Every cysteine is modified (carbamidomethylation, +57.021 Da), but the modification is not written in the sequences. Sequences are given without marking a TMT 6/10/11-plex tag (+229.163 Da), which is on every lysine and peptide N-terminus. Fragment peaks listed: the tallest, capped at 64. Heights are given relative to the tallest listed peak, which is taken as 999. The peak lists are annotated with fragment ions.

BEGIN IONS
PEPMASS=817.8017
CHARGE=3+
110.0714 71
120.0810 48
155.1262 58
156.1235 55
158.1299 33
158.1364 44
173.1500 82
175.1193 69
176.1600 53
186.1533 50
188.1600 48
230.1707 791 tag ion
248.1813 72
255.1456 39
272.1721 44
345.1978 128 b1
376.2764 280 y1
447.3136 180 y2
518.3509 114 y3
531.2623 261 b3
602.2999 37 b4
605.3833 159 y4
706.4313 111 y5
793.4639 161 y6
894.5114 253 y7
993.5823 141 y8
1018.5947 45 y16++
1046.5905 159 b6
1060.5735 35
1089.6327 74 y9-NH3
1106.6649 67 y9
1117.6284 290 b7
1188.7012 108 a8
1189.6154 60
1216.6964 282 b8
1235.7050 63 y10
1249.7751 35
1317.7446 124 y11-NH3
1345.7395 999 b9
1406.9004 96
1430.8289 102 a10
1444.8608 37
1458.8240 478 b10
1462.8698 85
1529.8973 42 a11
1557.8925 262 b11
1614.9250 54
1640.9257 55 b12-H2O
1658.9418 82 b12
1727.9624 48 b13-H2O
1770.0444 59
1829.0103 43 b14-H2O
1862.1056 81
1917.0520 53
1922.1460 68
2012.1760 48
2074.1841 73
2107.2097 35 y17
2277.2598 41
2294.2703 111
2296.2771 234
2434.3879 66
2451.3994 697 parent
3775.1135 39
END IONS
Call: DADASKAVEIVTSTSAAK
P(correct): 99%
Modified residues: only the fixed ones
Intensity explained: 77%
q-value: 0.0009
Source protein: Zinc finger protein 638 (ZNF638, Q14966)
Protein's organism: Homo sapiens
Precursor neutral mass: 2450.383 Da

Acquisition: In terms of species, the sample is from Homo sapiens. Recorded for this sample: strain: iPSC line with NKX2-1 GFP and SFTPC tdTomato reporters; material: iPSC-derived alveolar epithelial type 2 cells; genotype: doxycycline-inducible KRAS G12D in AAVS1; extract: whole proteome; tmt mix: doxycycline vs vehicle. The protease here was trypsin. Instrument used: Q Exactive HF-X. Multiply charged fragments may be listed at their singly charged m/z, since the data were charge-deconvoluted.